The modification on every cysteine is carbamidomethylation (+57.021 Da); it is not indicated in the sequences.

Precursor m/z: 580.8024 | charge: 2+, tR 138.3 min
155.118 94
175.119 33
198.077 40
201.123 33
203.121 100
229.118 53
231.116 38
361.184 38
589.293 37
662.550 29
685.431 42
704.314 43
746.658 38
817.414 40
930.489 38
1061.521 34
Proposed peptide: VMIIDLDADR
Certainty: near certain, 99%
Mods: none; Theoretical neutral mass: 1159.5907 Da; Precursor mass error: -0.4 ppm; Explained intensity: 67%; Bonds covered: 7 of 9; Measured neutral mass: 1159.590 Da; Residues whose order the peaks leave open: L6-D7, A8-D9
What each peak is:
155.118 94 n/a
175.119 33 y1
198.077 40 n/a
201.123 33 int(ID-CO)
203.121 100 a2
229.118 53 int(ID)
231.116 38 b2
361.184 38 y3
589.293 37 y5
662.550 29 n/a
685.431 42 n/a
704.314 43 y6
746.658 38 n/a
817.414 40 y7
930.489 38 y8
1061.521 34 y9

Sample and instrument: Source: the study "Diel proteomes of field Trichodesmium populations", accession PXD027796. The sample: organism: Trichodesmium; material: colonies of mixed morphology; setting: open ocean surface, subtropical Atlantic; extract: SDS protein extract, tryptic digest. The enzyme used for digestion was trypsin. Data acquired on Q Exactive HF.